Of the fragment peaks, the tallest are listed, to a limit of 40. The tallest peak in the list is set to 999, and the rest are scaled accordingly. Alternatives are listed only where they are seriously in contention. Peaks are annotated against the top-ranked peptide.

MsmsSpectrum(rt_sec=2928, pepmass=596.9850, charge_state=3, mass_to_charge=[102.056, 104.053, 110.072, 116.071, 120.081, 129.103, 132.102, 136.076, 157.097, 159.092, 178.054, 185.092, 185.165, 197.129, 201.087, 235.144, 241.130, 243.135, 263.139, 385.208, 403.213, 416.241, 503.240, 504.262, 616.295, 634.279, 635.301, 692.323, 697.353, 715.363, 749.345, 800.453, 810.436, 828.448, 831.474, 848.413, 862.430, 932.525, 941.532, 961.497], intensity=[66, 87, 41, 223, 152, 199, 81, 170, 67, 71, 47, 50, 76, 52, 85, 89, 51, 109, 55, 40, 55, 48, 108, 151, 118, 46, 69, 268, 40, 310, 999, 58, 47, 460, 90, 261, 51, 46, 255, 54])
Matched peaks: 104.053 imm(M), 116.071 y1, 129.103 VG-CO internal, 157.097 VG internal, 385.208 IGDV internal, 403.213 y3, 504.262 y4, 616.295 b6, 635.301 y5, 692.323 y6, 697.353 b7-H2O, 715.363 b7, 749.345 y7, 800.453 a8, 810.436 b8-H2O, 828.448 b8, 848.413 y8, 941.532 b9, 961.497 y9
Likeliest peptide: KSDIGDVLLVGGMTRMP
Estimated confidence: 99%
Theoretical neutral mass: 1787.9274 Da; Bonds covered: 10 of 16; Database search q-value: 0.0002; Order not fixed by the main ion series: K1-D6, R15-M16

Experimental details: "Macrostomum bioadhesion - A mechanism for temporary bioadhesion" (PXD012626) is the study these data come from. The sample was sourced from Macrostomum lignano. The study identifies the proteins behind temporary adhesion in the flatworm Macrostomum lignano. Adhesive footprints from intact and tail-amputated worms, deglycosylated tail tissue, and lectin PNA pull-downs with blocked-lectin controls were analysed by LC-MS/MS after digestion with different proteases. Conditions of this sample: strain: DV1; material: tail tissue; extract: deglycosylated. Proteins were cut into peptides with Lys-N. How were the spectra acquired? On Q Exactive, using HCD.